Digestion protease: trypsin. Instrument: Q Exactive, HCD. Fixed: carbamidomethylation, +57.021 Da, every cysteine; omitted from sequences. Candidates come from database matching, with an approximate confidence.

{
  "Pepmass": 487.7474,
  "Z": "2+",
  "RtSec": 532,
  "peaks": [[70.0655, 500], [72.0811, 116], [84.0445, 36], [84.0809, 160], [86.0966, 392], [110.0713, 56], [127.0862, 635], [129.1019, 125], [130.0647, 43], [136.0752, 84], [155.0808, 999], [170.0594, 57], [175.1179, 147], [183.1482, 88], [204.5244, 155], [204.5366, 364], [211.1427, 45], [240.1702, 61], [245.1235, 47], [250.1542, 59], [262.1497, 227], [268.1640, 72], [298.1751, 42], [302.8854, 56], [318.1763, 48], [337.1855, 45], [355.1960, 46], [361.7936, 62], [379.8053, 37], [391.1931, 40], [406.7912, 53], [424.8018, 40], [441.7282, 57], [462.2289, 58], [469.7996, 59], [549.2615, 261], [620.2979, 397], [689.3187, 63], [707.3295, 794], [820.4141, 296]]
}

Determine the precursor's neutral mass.
973.480 Da, i.e. (m/z − 1.00728) × 2.

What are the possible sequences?
GPLSASAESR, probability 99%

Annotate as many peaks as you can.
  70.0655 immonium P
  84.0445 immonium E-H2O
  86.0966 immonium L/I
  127.0862 a2
  155.0808 b2
  175.1179 y1
  183.1482 internal PL-CO
  211.1427 internal PL
  240.1702 a3
  245.1235 y2-NH3
  250.1542 b3-H2O
  262.1497 y2
  268.1640 b3
  298.1751 internal PLS
  337.1855 b4-H2O
  355.1960 b4
  391.1931 y3
  462.2289 y4
  549.2615 y5
  620.2979 y6
  689.3187 y7-H2O
  707.3295 y7
  820.4141 y8

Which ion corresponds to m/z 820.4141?
The signal at m/z 820.4141 corresponds to y8, namely the last 8 residues (LSASAESR), charge 1+.

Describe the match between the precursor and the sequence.
Against the calculated m/z of 487.7487, the error is -2.7 ppm.

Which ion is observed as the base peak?
The m/z 155.0808 peak is b2, meaning the first 2 residues (GP), charge 1+.

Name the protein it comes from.
Small ribosomal subunit protein uS9m (Mrps9, Q9D7N3), residues 177 to 186.